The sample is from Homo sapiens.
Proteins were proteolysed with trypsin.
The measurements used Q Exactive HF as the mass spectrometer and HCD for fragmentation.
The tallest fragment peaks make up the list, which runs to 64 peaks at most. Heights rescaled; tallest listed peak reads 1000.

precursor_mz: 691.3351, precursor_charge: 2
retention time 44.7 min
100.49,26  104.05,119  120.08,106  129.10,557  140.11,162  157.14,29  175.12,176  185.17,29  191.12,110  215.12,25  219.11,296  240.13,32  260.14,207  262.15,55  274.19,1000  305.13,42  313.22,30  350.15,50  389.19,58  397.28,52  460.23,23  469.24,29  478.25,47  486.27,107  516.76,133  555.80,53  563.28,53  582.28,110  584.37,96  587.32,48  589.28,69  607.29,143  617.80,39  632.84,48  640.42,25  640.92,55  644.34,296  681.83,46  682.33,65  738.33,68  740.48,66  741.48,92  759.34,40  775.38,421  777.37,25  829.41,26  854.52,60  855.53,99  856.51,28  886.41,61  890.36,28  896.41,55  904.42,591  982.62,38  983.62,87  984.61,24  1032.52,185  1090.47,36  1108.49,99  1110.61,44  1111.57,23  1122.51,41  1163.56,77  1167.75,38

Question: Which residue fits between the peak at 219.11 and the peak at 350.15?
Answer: A difference of 131.04 is observed; it matches methionine (M), residue mass 131.04.

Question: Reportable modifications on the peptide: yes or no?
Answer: No, none.

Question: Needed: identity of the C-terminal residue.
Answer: R, arginine.

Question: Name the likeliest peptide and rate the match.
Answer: FAMKEMGTPDVR, very high, 99%

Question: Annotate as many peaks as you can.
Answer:
104.05  imm. M
120.08  imm. F
175.12  y1
191.12  a2
219.11  b2
260.14  int. MK
274.19  y2
350.15  b3
389.19  int. MKE
460.23  int. AMKE
469.24  y4-NH3
478.25  b4
486.27  y4
516.76  y9²⁺
582.28  y10²⁺
587.32  y5
589.28  b5-H2O
607.29  b5
617.80  y11²⁺
644.34  y6
682.33  parent-H2O²⁺
738.33  b6
775.38  y7
886.41  y8-H2O
896.41  b8
904.42  y8
1032.52  y9
1090.47  b10-H2O
1108.49  b10
1163.56  y10

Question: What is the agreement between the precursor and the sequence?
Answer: +1.9 ppm, based on a calculated m/z of 691.3338.

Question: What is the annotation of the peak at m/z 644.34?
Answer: m/z 644.34 = y6; the last 6 residues (GTPDVR), charge 1+.

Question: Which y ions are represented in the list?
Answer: y1, y2, y4, y5, y6, y7, y8, y9, y10 and y11.

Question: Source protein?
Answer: Large ribosomal subunit protein eL31 (RPL31, P62899), residues 52 to 63.